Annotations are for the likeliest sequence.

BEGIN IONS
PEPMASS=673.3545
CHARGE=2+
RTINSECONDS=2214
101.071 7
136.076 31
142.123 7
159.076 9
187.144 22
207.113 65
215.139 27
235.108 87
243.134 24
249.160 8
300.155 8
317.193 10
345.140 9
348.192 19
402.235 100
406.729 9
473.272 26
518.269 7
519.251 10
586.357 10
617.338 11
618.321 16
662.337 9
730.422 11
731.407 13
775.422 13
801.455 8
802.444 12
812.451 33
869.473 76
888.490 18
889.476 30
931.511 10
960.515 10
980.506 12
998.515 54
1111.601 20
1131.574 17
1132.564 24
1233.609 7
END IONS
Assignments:
402.235 → y4
473.272 → y5
586.357 → y6
812.451 → y8
406.729 → y8²⁺
869.473 → y9
998.515 → y10
1111.601 → y11
235.108 → b2
348.192 → b3
980.506 → y10-H2O
207.113 → a2
159.076 → int(GT)
215.139 → int(IE-CO)
243.134 → int(IE)
300.155 → int(IEG)
136.076 → immonium Y
Suggested sequence: AYIEGPELAPGTK
Confidence: 0.99
Lower-ranked matches: none
Monoisotopic mass: 1344.6925 Da | Precursor mass error: +1.4 ppm | Matched intensity: 68% | From protein: Orotate phosphoribosyltransferase (pyrE, Q55574) | Position in protein: 118-130 | Neutral mass: 1344.694 Da | Order not fixed by the main ion series: A1-Y2, P6-E7, P10-K13

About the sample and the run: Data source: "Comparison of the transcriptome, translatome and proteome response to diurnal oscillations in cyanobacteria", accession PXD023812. The material is from Synechocystis sp. PCC 6803 substr. GT-I. Sample conditions: strain: PCC 6803 substrain GT-I; material: cells; medium: BG-11; setting: turbidostat photobioreactor, artificial day-night light regime, 7% CO2. Proteins were digested with trypsin. The peptide ions were fragmented by HCD; the mass spectrometer was Q Exactive HF.